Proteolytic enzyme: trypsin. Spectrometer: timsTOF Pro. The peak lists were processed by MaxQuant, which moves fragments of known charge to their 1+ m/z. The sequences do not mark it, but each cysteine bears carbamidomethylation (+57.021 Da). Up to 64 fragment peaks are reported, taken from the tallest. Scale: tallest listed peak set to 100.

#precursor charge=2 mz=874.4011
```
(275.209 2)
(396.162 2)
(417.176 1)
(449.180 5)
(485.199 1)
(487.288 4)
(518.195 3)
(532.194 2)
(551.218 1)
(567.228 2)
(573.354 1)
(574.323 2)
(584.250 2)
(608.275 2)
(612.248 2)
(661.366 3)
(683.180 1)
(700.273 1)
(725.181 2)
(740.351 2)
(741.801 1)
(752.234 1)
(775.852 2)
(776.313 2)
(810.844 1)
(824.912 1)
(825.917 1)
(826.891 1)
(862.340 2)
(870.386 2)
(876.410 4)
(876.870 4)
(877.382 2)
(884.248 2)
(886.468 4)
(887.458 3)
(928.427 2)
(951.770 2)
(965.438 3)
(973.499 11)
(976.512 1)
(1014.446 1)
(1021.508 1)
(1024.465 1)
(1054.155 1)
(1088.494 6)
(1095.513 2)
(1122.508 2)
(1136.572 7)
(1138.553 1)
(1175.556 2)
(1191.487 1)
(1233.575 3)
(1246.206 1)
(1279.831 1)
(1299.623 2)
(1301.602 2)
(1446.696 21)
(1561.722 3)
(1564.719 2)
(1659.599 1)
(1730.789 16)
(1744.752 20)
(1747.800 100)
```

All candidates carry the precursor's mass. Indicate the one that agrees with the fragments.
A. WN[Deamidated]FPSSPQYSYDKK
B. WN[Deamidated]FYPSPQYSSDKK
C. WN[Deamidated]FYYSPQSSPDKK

Best fit: C
A count of matched b and y ions gives 5 for A, 7 for B and 12 for C.

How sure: 99%
Peak labels: y2 = 275.209, y4 = 487.288, y5 = 574.323, y8 = 886.468, y9 = 973.499, y10 = 1136.572, y11 = 1299.623, y12 = 1446.696, y13 = 1561.722, b3 = 449.180, b4 = 612.248, b6 = 862.340, a4 = 584.250, p = 1747.800